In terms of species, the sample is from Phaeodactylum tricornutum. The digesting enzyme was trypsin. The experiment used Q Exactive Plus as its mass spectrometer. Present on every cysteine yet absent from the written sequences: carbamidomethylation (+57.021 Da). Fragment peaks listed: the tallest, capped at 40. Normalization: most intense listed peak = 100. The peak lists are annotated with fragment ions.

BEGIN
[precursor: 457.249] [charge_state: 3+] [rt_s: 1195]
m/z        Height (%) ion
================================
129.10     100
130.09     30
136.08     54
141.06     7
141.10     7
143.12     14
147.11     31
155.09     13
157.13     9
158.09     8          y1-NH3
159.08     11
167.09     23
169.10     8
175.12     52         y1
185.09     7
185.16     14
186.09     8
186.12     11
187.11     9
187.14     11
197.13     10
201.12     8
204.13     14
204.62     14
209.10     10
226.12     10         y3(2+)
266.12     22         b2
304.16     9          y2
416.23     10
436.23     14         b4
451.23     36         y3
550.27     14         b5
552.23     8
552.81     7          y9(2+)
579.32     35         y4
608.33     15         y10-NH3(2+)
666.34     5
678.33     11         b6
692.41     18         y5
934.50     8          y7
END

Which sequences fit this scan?
HQGINQLKFER
ID confidence: firm, 99%
Other contenders: none close

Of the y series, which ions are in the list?
y1, y2, y3, y4, y5, y7 and y9.

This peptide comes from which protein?
Ribosomal protein L15 (PHATR_25714, B5Y502), residues 86 to 96.

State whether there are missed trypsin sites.
Yes; the enzyme missed 1, after K8.

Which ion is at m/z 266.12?
The ion observed at m/z 266.12 is b2. It represents the first 2 residues (HQ), charge 1+.